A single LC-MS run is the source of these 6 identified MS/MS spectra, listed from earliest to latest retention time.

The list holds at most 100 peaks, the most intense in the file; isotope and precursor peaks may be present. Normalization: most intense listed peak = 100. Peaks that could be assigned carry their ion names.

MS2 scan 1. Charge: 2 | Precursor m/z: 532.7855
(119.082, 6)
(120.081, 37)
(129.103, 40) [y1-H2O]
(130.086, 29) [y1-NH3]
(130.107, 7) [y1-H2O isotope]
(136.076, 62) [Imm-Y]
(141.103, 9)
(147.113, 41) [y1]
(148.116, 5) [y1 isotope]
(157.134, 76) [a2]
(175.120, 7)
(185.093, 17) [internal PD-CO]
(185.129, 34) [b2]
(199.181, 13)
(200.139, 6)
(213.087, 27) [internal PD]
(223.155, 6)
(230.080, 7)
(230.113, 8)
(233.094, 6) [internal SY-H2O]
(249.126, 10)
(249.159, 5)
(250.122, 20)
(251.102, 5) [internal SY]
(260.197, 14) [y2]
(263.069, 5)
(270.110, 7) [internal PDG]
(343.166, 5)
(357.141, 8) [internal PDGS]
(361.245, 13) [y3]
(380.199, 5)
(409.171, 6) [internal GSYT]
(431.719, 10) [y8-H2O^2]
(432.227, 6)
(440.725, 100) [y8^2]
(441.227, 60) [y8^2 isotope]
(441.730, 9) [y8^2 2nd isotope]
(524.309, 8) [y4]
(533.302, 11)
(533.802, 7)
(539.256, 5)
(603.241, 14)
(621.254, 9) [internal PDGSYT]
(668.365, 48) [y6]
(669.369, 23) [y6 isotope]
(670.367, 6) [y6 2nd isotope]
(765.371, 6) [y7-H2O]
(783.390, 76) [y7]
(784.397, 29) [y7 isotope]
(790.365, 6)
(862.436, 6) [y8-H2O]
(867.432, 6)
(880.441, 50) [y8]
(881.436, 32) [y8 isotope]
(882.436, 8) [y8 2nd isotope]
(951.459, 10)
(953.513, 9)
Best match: IAPDGSYTLK [confident, 99%]
Formula: C48H77N11O16 | Precursor error: +1.4 ppm | Intensity explained: 80% | Precursor neutral mass: 1063.556 Da

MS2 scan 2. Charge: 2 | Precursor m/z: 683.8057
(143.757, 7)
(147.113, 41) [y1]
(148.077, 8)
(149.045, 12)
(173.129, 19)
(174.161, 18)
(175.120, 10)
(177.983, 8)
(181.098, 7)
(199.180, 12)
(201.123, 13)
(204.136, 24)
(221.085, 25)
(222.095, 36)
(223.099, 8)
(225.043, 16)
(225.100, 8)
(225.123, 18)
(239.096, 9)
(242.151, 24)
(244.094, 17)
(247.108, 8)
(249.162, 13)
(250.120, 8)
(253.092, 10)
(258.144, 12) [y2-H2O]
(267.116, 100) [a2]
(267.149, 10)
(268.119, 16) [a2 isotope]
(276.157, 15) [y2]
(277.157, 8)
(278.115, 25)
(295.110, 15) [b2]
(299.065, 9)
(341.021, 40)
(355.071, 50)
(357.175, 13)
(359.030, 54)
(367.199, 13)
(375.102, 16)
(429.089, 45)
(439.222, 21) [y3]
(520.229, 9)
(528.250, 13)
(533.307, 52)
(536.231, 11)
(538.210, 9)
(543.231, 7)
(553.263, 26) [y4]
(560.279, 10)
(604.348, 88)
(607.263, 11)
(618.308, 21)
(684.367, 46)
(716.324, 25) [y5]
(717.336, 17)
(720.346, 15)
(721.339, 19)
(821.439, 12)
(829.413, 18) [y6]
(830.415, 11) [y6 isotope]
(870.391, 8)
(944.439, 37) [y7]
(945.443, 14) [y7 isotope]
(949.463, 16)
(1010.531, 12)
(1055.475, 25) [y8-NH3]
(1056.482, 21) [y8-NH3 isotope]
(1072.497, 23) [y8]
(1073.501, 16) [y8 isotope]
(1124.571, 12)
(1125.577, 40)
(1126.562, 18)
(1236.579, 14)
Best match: MYQDIYNYEK [confident, 99%]
Formula: C62H87N13O20S | Precursor error: +4.2 ppm | Intensity explained: 29% | Precursor neutral mass: 1365.597 Da

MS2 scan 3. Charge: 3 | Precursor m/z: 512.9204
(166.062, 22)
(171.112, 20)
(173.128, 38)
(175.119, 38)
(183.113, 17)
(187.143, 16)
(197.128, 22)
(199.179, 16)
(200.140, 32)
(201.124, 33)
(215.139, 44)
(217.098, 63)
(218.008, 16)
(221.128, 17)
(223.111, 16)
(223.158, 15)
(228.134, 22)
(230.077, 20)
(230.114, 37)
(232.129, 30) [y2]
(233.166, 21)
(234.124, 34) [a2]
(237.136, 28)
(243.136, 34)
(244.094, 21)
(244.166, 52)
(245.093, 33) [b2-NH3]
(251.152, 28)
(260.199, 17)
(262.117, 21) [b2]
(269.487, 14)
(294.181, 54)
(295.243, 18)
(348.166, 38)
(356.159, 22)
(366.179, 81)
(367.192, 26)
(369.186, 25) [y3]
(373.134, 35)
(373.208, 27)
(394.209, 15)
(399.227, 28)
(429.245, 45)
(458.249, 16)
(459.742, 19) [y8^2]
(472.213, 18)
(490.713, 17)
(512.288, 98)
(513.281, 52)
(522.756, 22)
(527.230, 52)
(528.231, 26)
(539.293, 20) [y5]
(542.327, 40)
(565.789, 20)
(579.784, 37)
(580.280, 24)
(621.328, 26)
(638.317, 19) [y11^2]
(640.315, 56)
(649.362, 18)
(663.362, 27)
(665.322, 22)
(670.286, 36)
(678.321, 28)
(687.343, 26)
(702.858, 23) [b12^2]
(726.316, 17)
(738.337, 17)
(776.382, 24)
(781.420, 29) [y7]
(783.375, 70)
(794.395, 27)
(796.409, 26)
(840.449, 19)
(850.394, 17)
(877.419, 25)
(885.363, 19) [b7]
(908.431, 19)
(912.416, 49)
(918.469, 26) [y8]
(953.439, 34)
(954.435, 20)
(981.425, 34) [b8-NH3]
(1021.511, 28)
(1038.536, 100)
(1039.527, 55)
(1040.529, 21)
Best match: FNEEVHELGLHVN [probable, 90%]
Formula: C68H101N19O22 | Precursor error: +1.6 ppm | Intensity explained: 12% | Precursor neutral mass: 1535.739 Da

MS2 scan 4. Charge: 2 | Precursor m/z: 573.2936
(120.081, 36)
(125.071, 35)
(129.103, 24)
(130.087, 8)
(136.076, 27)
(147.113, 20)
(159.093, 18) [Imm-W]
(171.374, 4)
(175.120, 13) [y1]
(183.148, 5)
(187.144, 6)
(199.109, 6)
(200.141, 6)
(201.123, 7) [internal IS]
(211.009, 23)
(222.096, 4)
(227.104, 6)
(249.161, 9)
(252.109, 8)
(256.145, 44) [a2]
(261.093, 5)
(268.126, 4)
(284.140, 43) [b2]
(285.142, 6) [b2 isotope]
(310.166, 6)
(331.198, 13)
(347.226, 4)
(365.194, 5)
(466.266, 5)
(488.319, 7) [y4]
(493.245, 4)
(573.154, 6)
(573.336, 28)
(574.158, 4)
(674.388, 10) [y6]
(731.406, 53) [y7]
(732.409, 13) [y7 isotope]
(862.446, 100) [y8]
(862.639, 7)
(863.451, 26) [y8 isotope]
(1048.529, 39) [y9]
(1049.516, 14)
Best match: PWMGGEISLR [confident, 99%]
Formula: C51H80N14O14S | Precursor error: +2.4 ppm | Intensity explained: 53% | Precursor neutral mass: 1144.573 Da

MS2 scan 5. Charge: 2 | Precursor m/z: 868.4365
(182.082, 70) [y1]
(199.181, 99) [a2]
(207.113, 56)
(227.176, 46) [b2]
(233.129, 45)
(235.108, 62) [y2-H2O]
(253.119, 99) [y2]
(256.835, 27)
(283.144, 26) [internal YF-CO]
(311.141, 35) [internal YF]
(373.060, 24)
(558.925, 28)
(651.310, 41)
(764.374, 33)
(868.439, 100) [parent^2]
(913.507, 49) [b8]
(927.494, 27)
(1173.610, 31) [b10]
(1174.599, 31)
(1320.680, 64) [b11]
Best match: ILSNELKDPYFYAY [probable, 90%]
Formula: C84H118N16O24 | Precursor error: +4.6 ppm | Intensity explained: 69% | Precursor neutral mass: 1734.858 Da

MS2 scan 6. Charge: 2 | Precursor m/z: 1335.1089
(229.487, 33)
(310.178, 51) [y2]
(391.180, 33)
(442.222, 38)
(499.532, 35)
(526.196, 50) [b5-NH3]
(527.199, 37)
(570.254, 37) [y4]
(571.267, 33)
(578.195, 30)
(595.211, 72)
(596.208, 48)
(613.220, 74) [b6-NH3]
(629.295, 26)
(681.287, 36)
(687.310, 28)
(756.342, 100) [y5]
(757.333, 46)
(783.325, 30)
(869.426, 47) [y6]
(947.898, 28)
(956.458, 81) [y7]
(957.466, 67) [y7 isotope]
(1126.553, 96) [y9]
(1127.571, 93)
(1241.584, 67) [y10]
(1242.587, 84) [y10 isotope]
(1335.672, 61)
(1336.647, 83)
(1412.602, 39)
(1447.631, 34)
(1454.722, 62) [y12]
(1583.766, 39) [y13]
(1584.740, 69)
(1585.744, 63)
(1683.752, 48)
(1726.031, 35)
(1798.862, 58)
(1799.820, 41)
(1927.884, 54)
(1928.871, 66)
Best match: QANDNSLEDVENVDGLSLWEMYK [probable, 90%]
Formula: C114H173N29O43S | Precursor error: +2.6 ppm | Intensity explained: 40% | Precursor neutral mass: 2668.203 Da

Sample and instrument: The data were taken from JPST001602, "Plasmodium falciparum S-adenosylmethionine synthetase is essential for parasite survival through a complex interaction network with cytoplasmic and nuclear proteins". Recorded for this sample: organism: Plasmodium falciparum; strain: NF54; extract: streptavidin pull-down of biotinylated proteins; method: nanoLC-MS/MS Orbitrap Exploris 480 DDA positive mode. Proteolytic enzyme: trypsin. Fragmentation was done with HCD.